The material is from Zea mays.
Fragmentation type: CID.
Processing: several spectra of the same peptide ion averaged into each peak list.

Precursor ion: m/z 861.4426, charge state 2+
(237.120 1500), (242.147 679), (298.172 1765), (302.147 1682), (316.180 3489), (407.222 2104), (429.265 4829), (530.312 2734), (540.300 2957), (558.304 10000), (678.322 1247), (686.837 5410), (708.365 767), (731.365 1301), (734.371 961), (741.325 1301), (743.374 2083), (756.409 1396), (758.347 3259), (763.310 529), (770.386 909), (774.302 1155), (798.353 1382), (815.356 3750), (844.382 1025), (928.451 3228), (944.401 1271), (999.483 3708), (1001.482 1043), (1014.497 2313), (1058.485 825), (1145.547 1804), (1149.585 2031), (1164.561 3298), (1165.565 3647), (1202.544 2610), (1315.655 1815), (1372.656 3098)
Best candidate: TTLIEPTSGNMGIGLAF
Probability: 99%
Chemical formula: C76H124N18O25S
Matched intensity: 59%
Cleavages seen: 10 of 16
Labelled peaks:
(237.120 1500) y2, (242.147 679) int(GLA), (298.172 1765) b3-H2O, (302.147 1682) int(MGI), (316.180 3489) b3, (407.222 2104) y4, (429.265 4829) b4, (530.312 2734) a5, (540.300 2957) b5-H2O, (558.304 10000) b5, (678.322 1247) unassigned, (686.837 5410) unassigned, (708.365 767) y7, (731.365 1301) unassigned, (734.371 961) unassigned, (741.325 1301) unassigned, (743.374 2083) unassigned, (756.409 1396) b7, (758.347 3259) unassigned, (763.310 529) unassigned, (770.386 909) unassigned, (774.302 1155) unassigned, (798.353 1382) unassigned, (815.356 3750) unassigned, (844.382 1025) unassigned, (928.451 3228) unassigned, (944.401 1271) unassigned, (999.483 3708) unassigned, (1001.482 1043) unassigned, (1014.497 2313) b10, (1058.485 825) unassigned, (1145.547 1804) b11, (1149.585 2031) unassigned, (1164.561 3298) y12, (1165.565 3647) y12 isotope, (1202.544 2610) b12, (1315.655 1815) b13, (1372.656 3098) b14